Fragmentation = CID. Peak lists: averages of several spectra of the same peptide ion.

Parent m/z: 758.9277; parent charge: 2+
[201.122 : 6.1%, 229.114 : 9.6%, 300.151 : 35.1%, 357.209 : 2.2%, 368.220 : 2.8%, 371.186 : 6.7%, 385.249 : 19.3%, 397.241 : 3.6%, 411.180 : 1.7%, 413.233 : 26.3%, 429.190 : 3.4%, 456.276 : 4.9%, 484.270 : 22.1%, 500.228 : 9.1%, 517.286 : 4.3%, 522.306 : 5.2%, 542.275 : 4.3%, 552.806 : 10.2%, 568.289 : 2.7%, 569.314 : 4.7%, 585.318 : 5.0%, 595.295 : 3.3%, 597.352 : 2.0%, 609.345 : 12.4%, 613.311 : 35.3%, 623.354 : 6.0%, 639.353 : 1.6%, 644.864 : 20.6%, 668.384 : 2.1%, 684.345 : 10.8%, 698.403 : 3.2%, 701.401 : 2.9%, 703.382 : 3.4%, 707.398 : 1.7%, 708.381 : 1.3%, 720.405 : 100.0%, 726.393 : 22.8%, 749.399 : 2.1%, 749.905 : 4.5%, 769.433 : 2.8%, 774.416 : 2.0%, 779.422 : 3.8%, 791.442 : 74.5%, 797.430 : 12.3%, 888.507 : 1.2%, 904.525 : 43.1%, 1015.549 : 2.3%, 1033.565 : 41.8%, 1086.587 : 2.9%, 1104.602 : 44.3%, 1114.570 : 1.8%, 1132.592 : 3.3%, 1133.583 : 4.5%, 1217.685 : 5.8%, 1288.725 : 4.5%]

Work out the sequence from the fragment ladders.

The 2+ precursor ion, m/z 758.9277, has neutral mass 1515.841 Da.

Beginning at water plus a proton (19.018), read the y ions from the C-terminus:
y? 385.249: +366.231 = residues left unassigned
y? 522.306: +137.057 = H
y? 623.354: +101.048 = T
y? 720.405: +97.051 = P
y? 791.442: +71.037 = A
y? 904.525: +113.083 = L/I
y? 1033.565: +129.040 = E
y? 1104.602: +71.037 = A
y? 1217.685: +113.083 = L/I
y? 1288.725: +71.040 = A
From the final y ion to the full peptide (MH+): 228.12 = a gap (could be D + L/I, or E + V, in either order)

b series | from N-terminus | start H+ (1.007):
b2 229.114: +228.107 = a gap (could be D + L/I, or E + V, or M + P, in either order)
b3 300.151: +71.037 = A
b4 413.233: +113.082 = L/I
b5 484.270: +71.037 = A
b6 613.311: +129.041 = E
b7 726.393: +113.082 = L/I
b8 797.430: +71.037 = A
b? 1132.592: +335.162 = residues left unassigned
The whole peptide (MH+ - H2O) lies 366.25 above the last b ion, matching residues left unassigned

The steps fix <228.107>ALAELAPTH<366.231>, where a mass stands for residues that they leave open. Mass does not tell L from I, so L stands for either.

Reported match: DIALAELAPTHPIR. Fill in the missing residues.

228.107 = DI (calculated 228.111)
366.231 = PIR (calculated 366.238)
The peptide's calculated mass is 1515.841 Da.

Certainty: high, 99%
Annotated peaks: 201.122 -> a2, 229.114 -> b2, 300.151 -> b3, 385.249 -> y3, 413.233 -> b4, 456.276 -> a5, 484.270 -> b5, 517.286 -> y9^2, 522.306 -> y4, 552.806 -> y10^2, 585.318 -> a6, 595.295 -> b6-18, 609.345 -> y11^2, 613.311 -> b6, 623.354 -> y5, 644.864 -> y12^2, 698.403 -> a7, 701.401 -> y13^2, 703.382 -> y6-17, 708.381 -> b7-18, 720.405 -> y6, 726.393 -> b7, 749.905 -> parent-18^2, 769.433 -> a8, 774.416 -> y7-17, 779.422 -> b8-18, 791.442 -> y7, 797.430 -> b8, 904.525 -> y8, 1015.549 -> y9-18, 1033.565 -> y9, 1086.587 -> y10-18, 1104.602 -> y10, 1114.570 -> b11-18, 1132.592 -> b11, 1133.583 -> b11+i, 1217.685 -> y11, 1288.725 -> y12